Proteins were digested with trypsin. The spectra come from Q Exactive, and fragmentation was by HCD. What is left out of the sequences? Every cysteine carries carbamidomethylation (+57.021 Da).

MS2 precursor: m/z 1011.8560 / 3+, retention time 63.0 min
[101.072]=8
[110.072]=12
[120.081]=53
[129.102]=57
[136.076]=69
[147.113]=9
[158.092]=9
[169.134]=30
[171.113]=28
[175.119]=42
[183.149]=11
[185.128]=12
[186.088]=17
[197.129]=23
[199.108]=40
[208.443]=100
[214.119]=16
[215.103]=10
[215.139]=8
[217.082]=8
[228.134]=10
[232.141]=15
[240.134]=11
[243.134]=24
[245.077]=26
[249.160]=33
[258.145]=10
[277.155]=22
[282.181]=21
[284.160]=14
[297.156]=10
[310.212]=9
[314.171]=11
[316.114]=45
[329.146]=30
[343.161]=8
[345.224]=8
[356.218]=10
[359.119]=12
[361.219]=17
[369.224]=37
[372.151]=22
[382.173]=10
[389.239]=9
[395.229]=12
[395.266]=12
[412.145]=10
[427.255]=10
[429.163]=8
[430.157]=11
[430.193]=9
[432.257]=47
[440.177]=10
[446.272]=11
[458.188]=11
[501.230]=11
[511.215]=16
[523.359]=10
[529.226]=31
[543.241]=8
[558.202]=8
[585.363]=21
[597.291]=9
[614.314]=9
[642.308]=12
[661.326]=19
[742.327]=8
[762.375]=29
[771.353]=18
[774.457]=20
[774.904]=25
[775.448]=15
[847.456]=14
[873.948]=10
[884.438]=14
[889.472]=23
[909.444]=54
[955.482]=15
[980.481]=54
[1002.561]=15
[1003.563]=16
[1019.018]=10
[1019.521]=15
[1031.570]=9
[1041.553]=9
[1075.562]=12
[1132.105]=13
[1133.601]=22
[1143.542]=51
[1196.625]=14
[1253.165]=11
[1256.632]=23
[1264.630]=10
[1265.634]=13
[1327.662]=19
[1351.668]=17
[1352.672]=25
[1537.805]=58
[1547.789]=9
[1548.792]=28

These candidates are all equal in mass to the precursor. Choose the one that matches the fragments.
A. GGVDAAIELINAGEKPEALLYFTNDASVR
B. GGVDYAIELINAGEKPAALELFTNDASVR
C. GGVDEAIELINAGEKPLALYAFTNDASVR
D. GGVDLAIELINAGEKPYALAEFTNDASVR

Answer: C

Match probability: 0.99
Peak identities:
* 120.081 = Imm-F
* 136.076 = Imm-Y
* 158.092 = y1-NH3
* 175.119 = y1
* 214.119 = b3
* 240.134 = internal ASV-H2O
* 258.145 = internal ASV
* 282.181 = internal PLA
* 314.171 = internal EAI
* 316.114 = internal DEA
* 329.146 = b4
* 356.218 = internal IEL
* 361.219 = y3
* 372.151 = internal NAGE
* 395.266 = internal PLAL
* 427.255 = internal AIEL
* 430.193 = a5
* 432.257 = y4
* 440.177 = b5-H2O
* 458.188 = b5
* 501.230 = a6
* 511.215 = b6-H2O
* 529.226 = b6
* 614.314 = a7
* 642.308 = b7
* 661.326 = y6
* 762.375 = y7
* 771.353 = b8
* 884.438 = b9
* 889.472 = b18(2+)
* 909.444 = y8
* 980.481 = y9
* 1019.018 = y19(2+)
* 1019.521 = y19(2+) iso1
* 1075.562 = y20(2+)
* 1132.105 = y21(2+)
* 1143.542 = y10
* 1196.625 = y22(2+)
* 1253.165 = y23(2+)
* 1256.632 = y11
* 1327.662 = y12
* 1537.805 = y14